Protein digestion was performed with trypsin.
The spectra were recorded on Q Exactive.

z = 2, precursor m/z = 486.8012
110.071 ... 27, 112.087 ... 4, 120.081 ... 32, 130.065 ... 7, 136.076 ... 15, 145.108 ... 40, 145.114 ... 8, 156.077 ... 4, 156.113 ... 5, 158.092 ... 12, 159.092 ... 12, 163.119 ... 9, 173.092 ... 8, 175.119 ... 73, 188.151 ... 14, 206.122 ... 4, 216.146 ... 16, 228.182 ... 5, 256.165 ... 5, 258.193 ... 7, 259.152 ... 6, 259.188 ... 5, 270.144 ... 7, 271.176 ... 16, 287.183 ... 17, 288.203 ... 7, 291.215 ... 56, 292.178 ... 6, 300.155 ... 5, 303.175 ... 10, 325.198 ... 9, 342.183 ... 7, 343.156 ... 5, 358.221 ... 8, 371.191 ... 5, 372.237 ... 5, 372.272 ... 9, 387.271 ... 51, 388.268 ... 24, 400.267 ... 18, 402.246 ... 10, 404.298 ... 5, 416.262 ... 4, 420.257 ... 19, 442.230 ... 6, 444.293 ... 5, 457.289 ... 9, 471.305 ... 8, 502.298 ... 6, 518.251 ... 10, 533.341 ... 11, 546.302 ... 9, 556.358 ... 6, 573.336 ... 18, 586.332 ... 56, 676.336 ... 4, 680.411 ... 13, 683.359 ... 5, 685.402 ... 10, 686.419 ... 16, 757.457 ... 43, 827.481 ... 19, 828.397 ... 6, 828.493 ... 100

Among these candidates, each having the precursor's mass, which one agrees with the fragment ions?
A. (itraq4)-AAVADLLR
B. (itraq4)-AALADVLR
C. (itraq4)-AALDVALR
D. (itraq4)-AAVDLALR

B, which is (itraq4)-AALADVLR. In terms of matched b and y ions, the counts are 8 for A, 13 for B, 9 for C and 7 for D.

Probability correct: 0.99
Fragment ions:
* 112.087 = immonium R-NH3
* 145.108 = tag ion
* 158.092 = y1-NH3+
* 175.119 = y1+
* 188.151 = a1+
* 216.146 = b1+
* 256.165 = int. ALA
* 259.188 = a2+
* 271.176 = y2-NH3+
* 287.183 = b2+
* 288.203 = y2+
* 300.155 = int. LAD
* 371.191 = int. ALAD
* 372.272 = a3+
* 387.271 = y3+
* 400.267 = b3+
* 471.305 = b4+
* 502.298 = y4+
* 573.336 = y5+
* 586.332 = b5+
* 685.402 = b6+
* 686.419 = y6+
* 757.457 = y7+